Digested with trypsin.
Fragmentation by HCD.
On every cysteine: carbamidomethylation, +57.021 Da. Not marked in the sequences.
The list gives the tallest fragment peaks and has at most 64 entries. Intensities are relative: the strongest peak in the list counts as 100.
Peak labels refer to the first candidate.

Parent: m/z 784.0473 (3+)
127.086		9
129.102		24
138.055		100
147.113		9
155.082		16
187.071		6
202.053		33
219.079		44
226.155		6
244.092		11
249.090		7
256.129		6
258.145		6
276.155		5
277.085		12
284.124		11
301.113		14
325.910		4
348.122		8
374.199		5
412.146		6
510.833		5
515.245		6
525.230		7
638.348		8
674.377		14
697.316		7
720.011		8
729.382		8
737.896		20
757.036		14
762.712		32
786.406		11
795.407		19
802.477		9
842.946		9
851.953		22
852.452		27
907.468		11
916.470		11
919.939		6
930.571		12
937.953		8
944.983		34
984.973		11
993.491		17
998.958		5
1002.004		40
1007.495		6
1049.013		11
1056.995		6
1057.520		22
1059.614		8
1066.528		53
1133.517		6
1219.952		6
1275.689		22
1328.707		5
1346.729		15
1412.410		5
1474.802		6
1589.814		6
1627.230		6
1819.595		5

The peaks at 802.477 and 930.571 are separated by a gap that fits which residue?
Gap of 128.094 observed, consistent with residue mass 128.095 for lysine (K).

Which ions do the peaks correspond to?
147.113: y1
276.155: y2
674.377: y5
802.477: y6
930.571: y7
1059.614: y8
1275.689: y10
638.348: y10(2+)
1346.729: y11
737.896: y12(2+)
1589.814: y13
795.407: y13(2+)
851.953: y14(2+)
916.470: y15(2+)
944.983: y16(2+)
1002.004: y17(2+)
1066.528: y18(2+)
219.079: b2
348.122: b3
129.102: y1-18
258.145: y2-18
1328.707: y11-18
729.382: y12-17(2+)
786.406: y13-18(2+)
842.946: y14-18(2+)
907.468: y15-18(2+)
993.491: y17-17(2+)
1057.520: y18-18(2+)
155.082: b2-64
284.124: b3-64
697.316: b7-64
762.712: p-64(3+)
187.071: internal-GE
244.092: internal-EN
249.090: internal-M(+15.99)E-28
277.085: internal-M(+15.99)E
301.113: internal-ENG
852.452: y14(2+) iso1

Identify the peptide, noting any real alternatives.
AM(+15.99)ENGEIDQASEEKKRLEEK
Reliability: 99%

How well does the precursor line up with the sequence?
Referenced to the computed m/z of 784.0445, the error is +3.5 ppm.

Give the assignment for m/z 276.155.
The ion observed at m/z 276.155 is y2. It represents the last 2 residues (EK), charge 1+.

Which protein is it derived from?
Oxysterol-binding protein-related protein 1 (OSBPL1A, Q9BXW6), residues 880 to 899.

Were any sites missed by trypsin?
3 (after K14, K15 and R16).